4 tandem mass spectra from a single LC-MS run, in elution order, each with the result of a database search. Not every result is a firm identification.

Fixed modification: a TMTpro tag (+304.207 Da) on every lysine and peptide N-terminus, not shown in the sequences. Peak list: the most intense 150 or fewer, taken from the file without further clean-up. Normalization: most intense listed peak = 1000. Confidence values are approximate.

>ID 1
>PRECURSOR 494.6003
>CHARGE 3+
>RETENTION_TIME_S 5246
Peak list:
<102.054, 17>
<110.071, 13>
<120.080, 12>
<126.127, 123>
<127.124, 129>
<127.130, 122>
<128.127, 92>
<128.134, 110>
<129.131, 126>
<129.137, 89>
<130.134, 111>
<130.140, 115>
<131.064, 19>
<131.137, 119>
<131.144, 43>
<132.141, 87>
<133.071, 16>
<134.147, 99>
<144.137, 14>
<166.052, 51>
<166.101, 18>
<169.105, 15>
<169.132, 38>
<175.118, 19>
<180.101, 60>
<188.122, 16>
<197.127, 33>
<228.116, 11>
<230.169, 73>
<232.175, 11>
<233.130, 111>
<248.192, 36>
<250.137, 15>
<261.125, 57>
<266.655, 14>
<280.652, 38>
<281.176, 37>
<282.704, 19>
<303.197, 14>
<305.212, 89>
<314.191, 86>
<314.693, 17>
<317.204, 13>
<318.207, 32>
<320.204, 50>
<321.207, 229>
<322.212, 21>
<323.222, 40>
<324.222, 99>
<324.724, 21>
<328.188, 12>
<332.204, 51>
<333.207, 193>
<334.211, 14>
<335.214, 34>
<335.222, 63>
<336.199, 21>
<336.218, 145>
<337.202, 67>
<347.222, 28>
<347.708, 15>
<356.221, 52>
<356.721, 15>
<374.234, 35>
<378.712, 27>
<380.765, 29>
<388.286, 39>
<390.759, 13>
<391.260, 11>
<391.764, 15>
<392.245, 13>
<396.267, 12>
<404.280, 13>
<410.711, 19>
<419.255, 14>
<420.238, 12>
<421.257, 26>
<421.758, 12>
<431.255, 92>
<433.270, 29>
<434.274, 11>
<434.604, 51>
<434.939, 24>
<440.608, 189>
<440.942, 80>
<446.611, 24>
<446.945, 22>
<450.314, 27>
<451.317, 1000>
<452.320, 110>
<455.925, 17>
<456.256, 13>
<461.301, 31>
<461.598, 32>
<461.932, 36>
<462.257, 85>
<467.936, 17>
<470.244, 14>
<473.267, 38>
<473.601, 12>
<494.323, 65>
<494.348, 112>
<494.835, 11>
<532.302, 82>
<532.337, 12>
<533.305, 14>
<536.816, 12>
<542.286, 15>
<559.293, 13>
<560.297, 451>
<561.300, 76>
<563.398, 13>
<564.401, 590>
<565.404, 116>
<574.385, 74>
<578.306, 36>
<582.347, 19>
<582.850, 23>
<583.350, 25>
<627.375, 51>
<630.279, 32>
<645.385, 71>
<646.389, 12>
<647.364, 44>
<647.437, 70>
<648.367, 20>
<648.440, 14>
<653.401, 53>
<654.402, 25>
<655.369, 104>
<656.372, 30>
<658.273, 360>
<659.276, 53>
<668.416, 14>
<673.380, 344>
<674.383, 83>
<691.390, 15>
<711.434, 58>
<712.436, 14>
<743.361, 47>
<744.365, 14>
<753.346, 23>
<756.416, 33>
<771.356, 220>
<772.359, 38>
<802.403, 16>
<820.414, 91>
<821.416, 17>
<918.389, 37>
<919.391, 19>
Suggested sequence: S[Phospho]GELM[Oxidation]IK - moderate, 75%
Peak annotations:
  102.054 imm. E
  126.127 tag reporter
  127.124 tag reporter
  127.130 tag reporter
  128.127 tag reporter
  128.134 tag reporter
  129.131 tag reporter
  129.137 tag reporter
  130.134 tag reporter
  130.140 tag reporter
  131.137 tag reporter
  131.144 tag reporter
  132.141 tag reporter
  134.147 tag reporter
  233.130 int LM[Oxidation]-CO
  261.125 int LM[Oxidation]
  282.704 y2++
  305.212 intact tag
  324.222 y3-CH4SO++
  324.724 y3-CH4SO++ iso1
  347.708 y3-NH3++
  356.221 y3++
  356.721 y3++ iso1
  431.255 b2-H3PO4+
  451.317 y1+
  452.320 y1+ iso1
  473.267 parent-CH4SO+++
  473.601 parent-CH4SO+++ iso1
  560.297 b3-H3PO4+
  561.300 b3-H3PO4+ iso1
  564.401 y2+
  565.404 y2+ iso1
  630.279 a3+
  647.437 y3-CH4SO+
  648.440 y3-CH4SO+ iso1
  658.273 b3+
  659.276 b3+ iso1
  673.380 b4-H3PO4+
  674.383 b4-H3PO4+ iso1
  711.434 y3+
  712.436 y3+ iso1
  743.361 a4+
  744.365 a4+ iso1
  753.346 b4-H2O+
  771.356 b4+
  772.359 b4+ iso1
  820.414 b5-H3PO4+
  821.416 b5-H3PO4+ iso1
  918.389 b5+
  919.391 b5+ iso1

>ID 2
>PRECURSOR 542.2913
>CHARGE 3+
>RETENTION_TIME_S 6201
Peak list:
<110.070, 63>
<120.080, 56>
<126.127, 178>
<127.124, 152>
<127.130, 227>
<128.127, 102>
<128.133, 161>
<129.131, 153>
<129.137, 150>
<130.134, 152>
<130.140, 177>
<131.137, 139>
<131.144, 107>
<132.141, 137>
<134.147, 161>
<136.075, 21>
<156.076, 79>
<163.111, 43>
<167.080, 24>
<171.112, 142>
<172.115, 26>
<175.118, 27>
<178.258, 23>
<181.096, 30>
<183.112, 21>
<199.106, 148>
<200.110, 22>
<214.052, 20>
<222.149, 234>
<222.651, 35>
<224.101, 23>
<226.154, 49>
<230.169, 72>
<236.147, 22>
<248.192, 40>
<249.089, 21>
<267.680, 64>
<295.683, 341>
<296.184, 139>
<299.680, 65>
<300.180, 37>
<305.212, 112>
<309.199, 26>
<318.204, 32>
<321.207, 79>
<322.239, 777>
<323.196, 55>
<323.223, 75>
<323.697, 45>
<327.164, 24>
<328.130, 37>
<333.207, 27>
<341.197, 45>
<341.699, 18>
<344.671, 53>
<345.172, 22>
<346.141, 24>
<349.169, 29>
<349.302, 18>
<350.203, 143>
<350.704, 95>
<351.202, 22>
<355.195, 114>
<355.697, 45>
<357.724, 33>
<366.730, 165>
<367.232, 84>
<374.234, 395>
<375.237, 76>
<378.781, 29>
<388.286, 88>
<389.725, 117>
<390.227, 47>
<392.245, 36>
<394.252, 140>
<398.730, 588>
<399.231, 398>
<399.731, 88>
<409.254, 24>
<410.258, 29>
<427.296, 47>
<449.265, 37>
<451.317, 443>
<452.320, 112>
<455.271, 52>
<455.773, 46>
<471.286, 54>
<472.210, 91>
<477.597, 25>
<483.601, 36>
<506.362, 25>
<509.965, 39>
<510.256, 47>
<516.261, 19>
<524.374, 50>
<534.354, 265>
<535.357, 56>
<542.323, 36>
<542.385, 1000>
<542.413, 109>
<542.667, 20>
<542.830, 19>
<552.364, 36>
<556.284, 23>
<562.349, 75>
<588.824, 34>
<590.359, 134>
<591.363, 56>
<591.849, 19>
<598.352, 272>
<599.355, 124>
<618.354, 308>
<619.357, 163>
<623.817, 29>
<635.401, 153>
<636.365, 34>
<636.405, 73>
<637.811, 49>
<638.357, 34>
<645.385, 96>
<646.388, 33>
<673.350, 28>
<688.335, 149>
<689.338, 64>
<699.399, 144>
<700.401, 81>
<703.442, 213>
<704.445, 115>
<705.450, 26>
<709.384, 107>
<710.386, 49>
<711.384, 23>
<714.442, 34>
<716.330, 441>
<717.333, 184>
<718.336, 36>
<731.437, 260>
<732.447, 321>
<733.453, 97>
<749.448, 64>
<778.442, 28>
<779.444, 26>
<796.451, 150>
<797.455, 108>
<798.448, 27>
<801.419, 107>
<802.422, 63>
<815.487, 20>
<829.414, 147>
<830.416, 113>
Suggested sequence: S[Phospho]PFLPTM[Oxidation]K - very high, 99%
Error: -4.4 ppm
Peak annotations:
  120.080 imm. F
  126.127 tag reporter
  127.124 tag reporter
  127.130 tag reporter
  128.127 tag reporter
  128.133 tag reporter
  129.131 tag reporter
  129.137 tag reporter
  130.134 tag reporter
  130.140 tag reporter
  131.137 tag reporter
  131.144 tag reporter
  132.141 tag reporter
  134.147 tag reporter
  267.680 y2-CH4SO++
  299.680 y2++
  300.180 y2++ iso1
  305.212 intact tag
  318.204 y3-CH4SO++
  328.130 int PTM[Oxidation]-H2O
  341.197 y3-H2O++
  341.699 y3-H2O++ iso1
  346.141 int PTM[Oxidation]
  350.203 y3++
  350.704 y3++ iso1
  351.202 y3++ iso2
  366.730 y4-CH4SO++
  367.232 y4-CH4SO++ iso1
  389.725 y4-H2O++
  390.227 y4-H2O++ iso1
  398.730 y4++
  399.231 y4++ iso1
  399.731 y4++ iso2
  451.317 y1+
  452.320 y1+ iso1
  455.271 y5++
  455.773 y5++ iso1
  471.286 b2-H3PO4+
  472.210 b1+
  534.354 y2-CH4SO+
  535.357 y2-CH4SO+ iso1
  598.352 y2+
  599.355 y2+ iso1
  618.354 b3-H3PO4+
  619.357 b3-H3PO4+ iso1
  635.401 y3-CH4SO+
  636.405 y3-CH4SO+ iso1
  688.335 a3+
  689.338 a3+ iso1
  699.399 y3+
  700.401 y3+ iso1
  716.330 b3+
  717.333 b3+ iso1
  718.336 b3+ iso2
  731.437 b4-H3PO4+
  778.442 y4-H2O+
  779.444 y4-H2O+ iso1
  796.451 y4+
  797.455 y4+ iso1
  801.419 a4+
  802.422 a4+ iso1
  829.414 b4+
  830.416 b4+ iso1

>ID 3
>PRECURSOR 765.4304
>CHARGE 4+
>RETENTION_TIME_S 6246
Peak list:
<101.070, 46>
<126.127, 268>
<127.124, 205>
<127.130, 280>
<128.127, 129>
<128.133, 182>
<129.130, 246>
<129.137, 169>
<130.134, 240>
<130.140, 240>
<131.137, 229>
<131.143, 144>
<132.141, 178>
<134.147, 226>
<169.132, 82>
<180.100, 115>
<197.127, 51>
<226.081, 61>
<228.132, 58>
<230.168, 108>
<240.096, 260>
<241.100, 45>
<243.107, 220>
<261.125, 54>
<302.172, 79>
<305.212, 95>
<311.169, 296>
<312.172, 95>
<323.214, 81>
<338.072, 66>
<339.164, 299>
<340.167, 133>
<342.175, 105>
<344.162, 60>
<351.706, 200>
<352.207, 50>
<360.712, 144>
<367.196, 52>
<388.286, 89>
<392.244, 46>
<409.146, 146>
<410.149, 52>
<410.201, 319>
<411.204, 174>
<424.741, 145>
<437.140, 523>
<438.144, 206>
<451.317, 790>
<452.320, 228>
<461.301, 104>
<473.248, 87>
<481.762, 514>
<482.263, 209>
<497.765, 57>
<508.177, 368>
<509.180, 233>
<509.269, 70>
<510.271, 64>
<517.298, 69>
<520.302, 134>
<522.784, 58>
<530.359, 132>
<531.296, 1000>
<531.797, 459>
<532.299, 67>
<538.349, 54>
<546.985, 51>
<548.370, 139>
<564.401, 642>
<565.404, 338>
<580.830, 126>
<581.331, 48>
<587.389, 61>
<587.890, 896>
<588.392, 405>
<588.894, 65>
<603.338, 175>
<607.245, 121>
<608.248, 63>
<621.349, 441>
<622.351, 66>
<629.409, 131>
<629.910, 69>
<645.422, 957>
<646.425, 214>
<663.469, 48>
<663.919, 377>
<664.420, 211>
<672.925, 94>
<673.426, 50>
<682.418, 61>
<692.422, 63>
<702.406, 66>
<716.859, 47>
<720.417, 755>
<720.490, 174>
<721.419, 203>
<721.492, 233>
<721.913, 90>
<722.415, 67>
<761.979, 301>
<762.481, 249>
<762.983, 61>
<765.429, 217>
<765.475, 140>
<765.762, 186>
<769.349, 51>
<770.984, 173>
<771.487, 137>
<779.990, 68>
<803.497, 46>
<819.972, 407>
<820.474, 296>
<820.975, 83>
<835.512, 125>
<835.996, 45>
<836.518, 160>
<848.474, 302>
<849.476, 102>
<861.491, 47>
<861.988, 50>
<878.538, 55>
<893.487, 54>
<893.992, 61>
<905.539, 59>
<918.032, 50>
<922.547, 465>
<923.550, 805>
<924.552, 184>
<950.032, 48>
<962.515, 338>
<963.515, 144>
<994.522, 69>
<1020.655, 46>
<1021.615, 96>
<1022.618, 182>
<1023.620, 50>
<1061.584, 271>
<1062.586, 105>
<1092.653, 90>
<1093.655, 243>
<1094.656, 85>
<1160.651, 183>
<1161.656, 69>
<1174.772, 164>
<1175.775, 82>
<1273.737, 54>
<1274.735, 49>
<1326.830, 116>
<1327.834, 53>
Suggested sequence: SQTVQNVVLM[Oxidation]PVST[Phospho]PKPPK - high, 95%
Error: -6.3 ppm
Peak annotations:
  101.070 imm. Q
  126.127 tag reporter
  127.124 tag reporter
  127.130 tag reporter
  128.127 tag reporter
  128.133 tag reporter
  129.130 tag reporter
  129.137 tag reporter
  130.134 tag reporter
  130.140 tag reporter
  131.137 tag reporter
  131.143 tag reporter
  132.141 tag reporter
  134.147 tag reporter
  305.212 intact tag
  323.214 y3++
  342.175 int VQN
  344.162 int M[Oxidation]PV
  392.244 b1+
  451.317 y1+
  452.320 y1+ iso1
  520.302 b2+
  530.359 y2-H2O+
  546.985 y9+++
  548.370 y2+
  587.890 y5++
  588.392 y5++ iso1
  588.894 y5++ iso2
  603.338 b3-H2O+
  621.349 b3+
  622.351 b3+ iso1
  629.409 y6-H3PO4++
  629.910 y6-H3PO4++ iso1
  645.422 y3+
  646.425 y3+ iso1
  672.925 y7-H3PO4++
  673.426 y7-H3PO4++ iso1
  692.422 a4+
  702.406 b4-H2O+
  720.417 b4+
  721.419 b4+ iso1
  765.429 parent++++
  770.984 y9-H3PO4++
  771.487 y9-H3PO4++ iso1
  819.972 y9++
  820.474 a5+
  848.474 b5+
  849.476 b5+ iso1
  861.491 y10-CH4SO++
  861.988 y10-CH4SO++ iso1
  893.487 y10++
  893.992 y10++ iso1
  918.032 y11-CH4SO++
  950.032 y11++
  962.515 b6+
  963.515 b6+ iso1
  994.522 int PVST[Phospho]PK
  1061.584 b7+
  1062.586 b7+ iso1
  1160.651 b8+
  1161.656 b8+ iso1
  1174.772 y5+
  1175.775 y5+ iso1
  1273.737 b9+
  1274.735 b9+ iso1

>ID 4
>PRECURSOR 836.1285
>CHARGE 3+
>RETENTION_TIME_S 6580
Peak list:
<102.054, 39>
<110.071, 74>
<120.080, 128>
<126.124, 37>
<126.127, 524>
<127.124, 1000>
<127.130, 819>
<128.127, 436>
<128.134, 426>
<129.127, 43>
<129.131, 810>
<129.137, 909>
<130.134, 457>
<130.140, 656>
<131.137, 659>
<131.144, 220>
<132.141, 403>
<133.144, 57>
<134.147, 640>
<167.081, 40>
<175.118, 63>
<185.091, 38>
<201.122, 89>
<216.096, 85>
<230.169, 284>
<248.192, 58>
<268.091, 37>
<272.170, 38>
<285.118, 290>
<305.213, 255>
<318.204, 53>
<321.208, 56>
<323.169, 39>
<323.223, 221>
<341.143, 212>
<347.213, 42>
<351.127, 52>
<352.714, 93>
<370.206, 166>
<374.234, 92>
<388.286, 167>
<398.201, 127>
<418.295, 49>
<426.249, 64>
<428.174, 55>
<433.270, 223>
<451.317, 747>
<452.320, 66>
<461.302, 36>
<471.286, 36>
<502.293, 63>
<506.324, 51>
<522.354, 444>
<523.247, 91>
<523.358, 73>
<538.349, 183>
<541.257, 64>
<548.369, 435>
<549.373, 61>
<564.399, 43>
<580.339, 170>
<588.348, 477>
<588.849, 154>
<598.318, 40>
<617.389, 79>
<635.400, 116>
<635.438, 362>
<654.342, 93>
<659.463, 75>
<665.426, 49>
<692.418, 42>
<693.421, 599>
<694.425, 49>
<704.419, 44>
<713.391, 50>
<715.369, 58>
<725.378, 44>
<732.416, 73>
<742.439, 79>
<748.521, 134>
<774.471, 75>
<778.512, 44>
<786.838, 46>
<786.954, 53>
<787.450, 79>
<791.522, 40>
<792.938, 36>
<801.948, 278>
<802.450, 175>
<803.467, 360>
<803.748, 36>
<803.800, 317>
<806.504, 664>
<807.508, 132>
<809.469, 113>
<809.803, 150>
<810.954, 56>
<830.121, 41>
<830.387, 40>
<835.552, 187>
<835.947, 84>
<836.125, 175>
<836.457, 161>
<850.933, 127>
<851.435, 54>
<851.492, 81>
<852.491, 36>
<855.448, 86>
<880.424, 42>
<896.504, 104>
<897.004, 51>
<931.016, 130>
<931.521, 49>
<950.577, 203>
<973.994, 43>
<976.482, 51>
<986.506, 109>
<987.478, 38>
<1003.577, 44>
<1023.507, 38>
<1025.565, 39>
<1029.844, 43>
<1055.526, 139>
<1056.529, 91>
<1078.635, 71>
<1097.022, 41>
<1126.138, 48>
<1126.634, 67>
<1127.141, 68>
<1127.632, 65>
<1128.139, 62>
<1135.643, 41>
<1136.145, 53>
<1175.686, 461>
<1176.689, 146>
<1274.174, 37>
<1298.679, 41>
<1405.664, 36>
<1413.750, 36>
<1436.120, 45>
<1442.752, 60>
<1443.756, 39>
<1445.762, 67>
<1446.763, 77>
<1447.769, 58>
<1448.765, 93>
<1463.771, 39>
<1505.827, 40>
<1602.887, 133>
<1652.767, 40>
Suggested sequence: QFLIPPKDEDS[Phospho]PK - high, 90%
Error: -2.6 ppm
Peak annotations:
  102.054 imm. E
  120.080 imm. F
  126.124 tag reporter
  126.127 tag reporter
  127.124 tag reporter
  127.130 tag reporter
  128.127 tag reporter
  128.134 tag reporter
  129.127 tag reporter
  129.131 tag reporter
  129.137 tag reporter
  130.134 tag reporter
  130.140 tag reporter
  131.137 tag reporter
  131.144 tag reporter
  132.141 tag reporter
  133.144 tag reporter
  134.147 tag reporter
  305.213 intact tag
  433.270 b1+
  451.317 y1+
  452.320 y1+ iso1
  548.369 y2+
  549.373 y2+ iso1
  580.339 b2+
  617.389 y3-H3PO4+
  665.426 a3+
  693.421 b3+
  694.425 b3+ iso1
  715.369 y3+
  732.416 y4-H3PO4+
  742.439 int PPKD
  774.471 b8++
  778.512 a4+
  801.948 y9-H3PO4++
  802.450 y9-H3PO4++ iso1
  803.467 parent-H3PO4+++
  803.800 parent-H3PO4+++ iso1
  806.504 b4+
  807.508 b4+ iso1
  830.121 parent-H2O+++
  830.387 y4+
  836.125 parent+++
  836.457 parent+++ iso1
  850.933 y9++
  851.435 y9++ iso1
  896.504 b10++
  897.004 b10++ iso1
  931.016 b11-H3PO4++
  931.521 b11-H3PO4++ iso1
  976.482 y6-H3PO4+
  986.506 int PPKDED
  1505.827 y8-H3PO4+
  1602.887 y9-H3PO4+

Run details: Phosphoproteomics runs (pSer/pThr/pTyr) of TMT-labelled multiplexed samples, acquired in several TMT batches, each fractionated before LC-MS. Recorded for this sample: fraction: 7. Peptides were produced with trypsin as the protease. Fragmentation was done with HCD.